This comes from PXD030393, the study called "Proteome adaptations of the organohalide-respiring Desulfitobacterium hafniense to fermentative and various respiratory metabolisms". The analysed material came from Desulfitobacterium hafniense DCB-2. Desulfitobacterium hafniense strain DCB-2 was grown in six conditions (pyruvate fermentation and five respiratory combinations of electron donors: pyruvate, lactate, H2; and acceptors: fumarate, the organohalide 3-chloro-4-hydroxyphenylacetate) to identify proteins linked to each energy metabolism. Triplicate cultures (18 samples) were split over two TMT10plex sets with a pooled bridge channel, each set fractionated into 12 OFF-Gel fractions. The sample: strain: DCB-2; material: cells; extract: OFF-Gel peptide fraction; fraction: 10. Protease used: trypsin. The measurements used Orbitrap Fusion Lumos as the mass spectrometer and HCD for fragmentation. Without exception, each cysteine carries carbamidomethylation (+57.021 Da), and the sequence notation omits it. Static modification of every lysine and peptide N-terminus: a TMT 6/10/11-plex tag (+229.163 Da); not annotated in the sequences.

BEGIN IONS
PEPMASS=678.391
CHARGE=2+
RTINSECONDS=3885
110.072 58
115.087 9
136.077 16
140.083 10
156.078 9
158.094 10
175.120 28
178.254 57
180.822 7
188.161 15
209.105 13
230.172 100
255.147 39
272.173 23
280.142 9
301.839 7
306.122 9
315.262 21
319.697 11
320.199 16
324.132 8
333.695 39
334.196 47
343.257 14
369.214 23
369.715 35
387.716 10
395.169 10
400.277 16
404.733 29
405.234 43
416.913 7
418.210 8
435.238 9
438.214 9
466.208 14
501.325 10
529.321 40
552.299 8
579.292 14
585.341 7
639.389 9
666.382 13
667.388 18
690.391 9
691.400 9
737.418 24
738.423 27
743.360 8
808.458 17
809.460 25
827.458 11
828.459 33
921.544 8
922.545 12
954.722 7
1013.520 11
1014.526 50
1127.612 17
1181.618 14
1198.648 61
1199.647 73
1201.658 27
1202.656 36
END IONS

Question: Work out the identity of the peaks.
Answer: {"175.120": "y1 +R", "272.173": "y2 +P", "435.238": "y3 +Y", "690.391": "y6 +AAI", "827.458": "y7 +H", "1013.520": "y9 +GE", "343.257": "b1 +I", "400.277": "b2 +G", "529.321": "b3 +E", "666.382": "b4 +H", "737.418": "b5 +A", "369.214": "b5(2+)", "808.458": "b6 +A", "404.733": "b6(2+)", "921.544": "b7 +I", "158.094": "y1-NH3", "255.147": "y2-NH3", "418.210": "y3-NH3", "315.262": "a1", "501.325": "a3", "280.142": "internal-HAA", "306.122": "internal-GEH-H2O", "324.132": "internal-GEH", "395.169": "internal-GEHA", "110.072": "immonium H", "136.077": "immonium Y", "230.172": "whole tag"}

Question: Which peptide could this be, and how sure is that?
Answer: IGEHAAIYPR (prob. 99%)

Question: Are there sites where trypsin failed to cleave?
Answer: Missed sites: 0.